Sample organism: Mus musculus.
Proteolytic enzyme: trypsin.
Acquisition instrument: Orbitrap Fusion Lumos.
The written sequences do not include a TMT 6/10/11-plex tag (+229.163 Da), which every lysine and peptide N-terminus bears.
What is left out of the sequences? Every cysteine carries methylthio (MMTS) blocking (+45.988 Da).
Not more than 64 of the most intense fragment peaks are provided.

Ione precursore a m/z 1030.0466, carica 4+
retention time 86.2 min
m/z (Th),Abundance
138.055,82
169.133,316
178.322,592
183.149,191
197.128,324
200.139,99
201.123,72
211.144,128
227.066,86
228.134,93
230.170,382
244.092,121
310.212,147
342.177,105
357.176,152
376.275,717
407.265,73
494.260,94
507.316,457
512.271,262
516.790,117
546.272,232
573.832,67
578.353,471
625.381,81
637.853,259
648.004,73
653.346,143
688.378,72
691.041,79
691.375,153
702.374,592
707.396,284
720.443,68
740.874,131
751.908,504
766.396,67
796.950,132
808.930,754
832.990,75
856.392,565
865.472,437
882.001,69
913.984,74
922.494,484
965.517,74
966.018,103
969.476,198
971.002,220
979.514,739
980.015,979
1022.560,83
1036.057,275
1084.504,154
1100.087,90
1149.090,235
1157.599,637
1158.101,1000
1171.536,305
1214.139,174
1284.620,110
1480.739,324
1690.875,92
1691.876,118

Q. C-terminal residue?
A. Lysine, symbol K.

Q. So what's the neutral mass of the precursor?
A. The calculation (m/z − 1.00728) × 4 returns 4116.157 Da.

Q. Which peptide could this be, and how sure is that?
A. SNDKELEEVNLNNIQDIPIPVLSDLCEAMK, probability 0.99

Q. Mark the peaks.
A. 169.133 [internal PV-CO] | 183.149 [internal IP-CO] | 197.128 [internal PV] | 200.139 [internal NL-CO] | 201.123 [internal LS] | 211.144 [internal IP] | 228.134 [internal NL] | 230.170 [intact tag] | 244.092 [internal QD] | 310.212 [internal IPV] | 342.177 [internal NLN] | 357.176 [internal IQD] | 376.275 [y1] | 407.265 [internal PIPV] | 507.316 [y2] | 512.271 [internal PVLSD] | 516.790 [b5++] | 546.272 [b3] | 578.353 [y3] | 637.853 [b7++] | 702.374 [b8++] | 707.396 [y4] | 740.874 [y11++] | 751.908 [b9++] | 808.930 [b10++] | 856.392 [y5] | 865.472 [b11++] | 913.984 [b12-NH3++] | 922.494 [b12++] | 969.476 [y6] | 971.002 [b13-NH3++] | 979.514 [b13++] | 980.015 [b13++ isotope] | 1036.057 [b14++] | 1084.504 [y7] | 1100.087 [b15++] | 1149.090 [b16-NH3++] | 1157.599 [b16++] | 1158.101 [b16++ isotope] | 1171.536 [y8] | 1214.139 [b17++] | 1284.620 [y9] | 1480.739 [y11] | 1690.875 [y13] | 1691.876 [y13 isotope]

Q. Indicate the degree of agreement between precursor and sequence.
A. By calculation the m/z is 1030.0423, which means an error of +4.2 ppm.

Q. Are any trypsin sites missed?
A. Missed after K4; count 1.